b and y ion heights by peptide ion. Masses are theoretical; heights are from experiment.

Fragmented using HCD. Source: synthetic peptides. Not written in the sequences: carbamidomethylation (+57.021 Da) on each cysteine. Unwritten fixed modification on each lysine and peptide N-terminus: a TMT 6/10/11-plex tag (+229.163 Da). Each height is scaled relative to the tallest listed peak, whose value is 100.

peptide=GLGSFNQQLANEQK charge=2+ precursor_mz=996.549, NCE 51
287.1917: 100 b1; 376.2757: 18 y1; 400.2757: 40 b2; 457.2972: 44 b3; 504.3343: 5 y2; 544.3292: 43 b4
633.3769: 2 y3; 691.3976: 10 b5; 805.4406: 14 b6; 933.4991: 5 b7; 1061.5577: 1 b8

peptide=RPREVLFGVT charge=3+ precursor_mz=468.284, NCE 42
120.0655: 100 y1; 219.1339: 5 y2; 320.2162: 39 b3^2+; 384.7375: 38 b4^2+; 386.2713: 16 b1; 434.2717: 42 b5^2+
483.3241: 5 b2; 490.8138: 54 b6^2+; 564.3480: 45 b7^2+; 592.8587: 54 b8^2+; 867.5362: 10 b5; 1184.7101: 7 b8

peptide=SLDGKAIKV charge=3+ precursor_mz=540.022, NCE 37
317.2022: 12 b1; 430.2863: 6 b2; 475.3441: 12 y2; 480.2999: 7 b5^2+; 508.8653: 2 y5^2+; 515.8185: 11 b6^2+
537.3760: 100 y6^2+; 545.3132: 56 b3; 572.3605: 11 b7^2+; 588.4282: 6 y3; 594.8895: 10 y7^2+; 602.3347: 2 b4
651.4315: 8 y8^2+; 659.4653: 6 y4; 1030.6298: 1 b6

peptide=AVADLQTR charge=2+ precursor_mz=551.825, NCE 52
175.1190: 49 y1; 276.1666: 12 y2; 301.2073: 51 b1; 400.2757: 32 b2; 404.2252: 6 y3; 471.3128: 22 b3
517.3093: 40 y4; 586.3398: 100 b4; 632.3362: 3 y5; 699.4238: 4 b5; 703.3734: 2 y6; 802.4418: 2 y7